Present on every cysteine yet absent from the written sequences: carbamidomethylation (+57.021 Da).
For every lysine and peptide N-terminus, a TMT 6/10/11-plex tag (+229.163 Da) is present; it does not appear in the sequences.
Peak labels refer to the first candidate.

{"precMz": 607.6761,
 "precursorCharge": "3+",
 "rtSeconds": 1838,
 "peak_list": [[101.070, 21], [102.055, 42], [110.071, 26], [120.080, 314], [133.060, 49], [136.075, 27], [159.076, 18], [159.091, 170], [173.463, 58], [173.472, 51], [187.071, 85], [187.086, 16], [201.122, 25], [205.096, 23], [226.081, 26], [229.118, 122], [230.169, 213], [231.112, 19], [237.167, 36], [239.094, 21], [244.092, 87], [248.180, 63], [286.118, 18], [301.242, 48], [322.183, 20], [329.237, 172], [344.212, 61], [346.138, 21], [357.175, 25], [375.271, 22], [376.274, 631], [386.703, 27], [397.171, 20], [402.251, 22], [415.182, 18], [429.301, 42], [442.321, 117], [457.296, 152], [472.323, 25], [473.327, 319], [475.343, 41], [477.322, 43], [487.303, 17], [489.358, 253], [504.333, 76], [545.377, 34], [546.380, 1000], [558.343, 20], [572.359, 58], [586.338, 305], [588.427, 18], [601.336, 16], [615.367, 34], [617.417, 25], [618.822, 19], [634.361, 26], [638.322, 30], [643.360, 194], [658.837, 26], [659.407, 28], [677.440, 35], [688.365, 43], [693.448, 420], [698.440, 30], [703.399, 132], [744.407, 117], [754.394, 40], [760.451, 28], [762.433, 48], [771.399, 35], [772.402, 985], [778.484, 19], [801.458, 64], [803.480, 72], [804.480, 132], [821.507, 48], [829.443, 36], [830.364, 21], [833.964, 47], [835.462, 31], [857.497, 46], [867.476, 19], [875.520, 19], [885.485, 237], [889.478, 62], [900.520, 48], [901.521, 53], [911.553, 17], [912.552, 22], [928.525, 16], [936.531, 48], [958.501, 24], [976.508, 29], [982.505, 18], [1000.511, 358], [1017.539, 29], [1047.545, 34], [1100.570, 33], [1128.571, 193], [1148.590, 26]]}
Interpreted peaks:
mz,ion
101.07,imm. Q
102.06,imm. E
120.08,imm. F
159.08,int(Q[+0.9840]G-28)
187.07,int(Q[+0.9840]G)
201.12,int(LD-28)
205.10,int(FG)
229.12,int(LD)
230.17,whole tag
244.09,int(DQ)
344.21,b1
357.18,int(LDQ)
376.27,y1
415.18,int(GELD)
429.30,a2
457.30,b2
489.36,y2
546.38,y3
558.34,a3
586.34,b3
615.37,a4
643.36,b4
693.45,y4
744.41,a5
754.39,b5-18
772.40,b5
804.48,y5-17
821.51,y5
867.48,b6-18
885.49,b6
936.53,y6
982.51,b7-18
1000.51,b7
1100.57,a8
1128.57,b8
Ranked matches:
  NIQ[+0.9840]GELDQFGLK (prob. 99%)
PTMs: deamidation on Q3
Chemical formula: C76[13C]8H135N17[15N]2O25
Theoretical neutral mass: 1820.0086 Da
Precursor error: -1.1 ppm
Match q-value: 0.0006
Taxon: Chaetomium thermophilum
Precursor neutral mass: 1820.006 Da

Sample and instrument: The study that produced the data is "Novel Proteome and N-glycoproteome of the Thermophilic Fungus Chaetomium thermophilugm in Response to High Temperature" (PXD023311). Organism of origin: Thermochaetoides thermophila. The sample: strain: CGMCC 3.17990; material: mycelium; medium: CCM medium; time: 3 days growth; temperature: 30, 50 and 55 °C mixed in one TMT set; fraction: 14. Proteolytic enzyme: trypsin. Peptides were fragmented with HCD and the spectra were recorded on Q Exactive Plus.